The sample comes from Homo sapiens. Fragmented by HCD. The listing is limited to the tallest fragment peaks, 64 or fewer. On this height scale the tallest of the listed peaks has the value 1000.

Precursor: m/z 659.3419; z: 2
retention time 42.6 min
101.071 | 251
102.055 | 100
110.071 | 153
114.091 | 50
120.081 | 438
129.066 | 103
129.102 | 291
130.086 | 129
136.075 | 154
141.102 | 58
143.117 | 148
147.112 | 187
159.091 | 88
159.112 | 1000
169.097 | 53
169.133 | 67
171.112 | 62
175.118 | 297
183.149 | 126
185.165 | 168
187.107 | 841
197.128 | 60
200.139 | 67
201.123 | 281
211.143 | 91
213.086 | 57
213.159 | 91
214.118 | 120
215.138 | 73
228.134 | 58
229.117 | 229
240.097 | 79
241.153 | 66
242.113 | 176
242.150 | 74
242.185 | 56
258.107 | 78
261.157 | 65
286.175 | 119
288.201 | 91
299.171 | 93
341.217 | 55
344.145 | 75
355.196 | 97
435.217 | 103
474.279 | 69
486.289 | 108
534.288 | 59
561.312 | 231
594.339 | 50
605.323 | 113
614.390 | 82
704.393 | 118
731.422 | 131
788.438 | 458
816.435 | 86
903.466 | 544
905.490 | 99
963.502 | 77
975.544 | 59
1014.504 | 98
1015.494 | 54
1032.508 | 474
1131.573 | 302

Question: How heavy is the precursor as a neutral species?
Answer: 1316.669 Da, from (m/z − 1.00728) × 2.

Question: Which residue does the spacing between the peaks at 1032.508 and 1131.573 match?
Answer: Between the peaks lies a gap of 99.065, matching valine (V), for which the residue mass is 99.068.

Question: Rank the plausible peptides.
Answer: SVVEDGGLSWLR, 99%

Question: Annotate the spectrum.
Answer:
| m/z | ion |
|---|---|
| 159.112 | a2 |
| 187.107 | b2 |
| 903.466 | y8 |
| 1032.508 | y9 |
| 788.438 | y7 |
| 1131.573 | y10 |
| 175.118 | y1 |
| 201.123 | internal-LS |
| 561.312 | y4 |
| 229.117 | internal-VE |
| 143.117 | internal-GL-CO |
| 731.422 | y6 |
| 286.175 | b3 |
| 102.055 | Imm-E |
| 1014.504 | y9-H2O |
| 288.201 | y2 |
| 159.091 | Imm-W |
| 344.145 | internal-VED |
| 474.279 | y3 |
| 171.112 | internal-GL |
| 228.134 | internal-GGL |
| 169.097 | b2-H2O |

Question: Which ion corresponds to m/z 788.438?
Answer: Identity of m/z 788.438: y7 - the last 7 residues (GGLSWLR), charge 1+.